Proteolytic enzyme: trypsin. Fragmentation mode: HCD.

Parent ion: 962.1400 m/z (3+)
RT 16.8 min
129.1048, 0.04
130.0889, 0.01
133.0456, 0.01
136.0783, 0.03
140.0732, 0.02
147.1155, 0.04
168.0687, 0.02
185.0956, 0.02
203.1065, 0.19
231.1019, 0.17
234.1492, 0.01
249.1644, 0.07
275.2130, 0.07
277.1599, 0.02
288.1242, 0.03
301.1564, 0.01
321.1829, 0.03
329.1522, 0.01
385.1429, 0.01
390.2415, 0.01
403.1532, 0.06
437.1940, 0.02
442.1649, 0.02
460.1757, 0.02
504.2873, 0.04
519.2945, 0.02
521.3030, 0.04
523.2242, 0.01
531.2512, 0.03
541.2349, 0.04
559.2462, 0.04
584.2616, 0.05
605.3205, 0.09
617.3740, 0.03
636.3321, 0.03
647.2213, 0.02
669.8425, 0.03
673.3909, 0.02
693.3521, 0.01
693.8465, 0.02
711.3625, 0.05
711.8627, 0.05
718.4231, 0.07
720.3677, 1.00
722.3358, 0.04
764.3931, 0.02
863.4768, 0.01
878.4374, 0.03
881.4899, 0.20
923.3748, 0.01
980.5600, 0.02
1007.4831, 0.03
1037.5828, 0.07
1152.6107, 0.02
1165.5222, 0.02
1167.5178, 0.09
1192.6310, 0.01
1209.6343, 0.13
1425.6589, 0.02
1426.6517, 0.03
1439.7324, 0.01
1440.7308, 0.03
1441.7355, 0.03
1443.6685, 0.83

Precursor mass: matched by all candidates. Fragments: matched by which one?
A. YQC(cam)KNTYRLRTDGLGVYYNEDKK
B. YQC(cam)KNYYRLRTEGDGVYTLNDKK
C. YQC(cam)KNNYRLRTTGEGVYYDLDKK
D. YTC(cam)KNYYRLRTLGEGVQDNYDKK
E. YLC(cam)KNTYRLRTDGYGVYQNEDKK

B

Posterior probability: 0.99
Identified fragments: 147.1155 (y1+ +K), 275.2130 (y2+ +K), 390.2415 (y3+ +D), 504.2873 (y4+ +N), 617.3740 (y5+ +L), 718.4231 (y6+ +T), 881.4899 (y7+ +Y), 980.5600 (y8+ +V), 1037.5828 (y9+ +G), 519.2945 (y9++), 1152.6107 (y10+ +D), 1209.6343 (y11+ +G), 605.3205 (y11++), 669.8425 (y12++ +E), 1439.7324 (y13+ +T), 720.3677 (y13++), 129.1048 (y1-H2O+), 130.0889 (y1-NH3+), 863.4768 (y7-H2O+), 711.3625 (y13-H2O++), 203.1065 (int TE-CO), 231.1019 (int TE), 288.1242 (int TEG), 329.1522 (int GDGV), 403.1532 (int TEGD), 133.0456 (immonium C(cam)), 136.0783 (immonium Y), 711.8627 (y13-H2O++ isotope)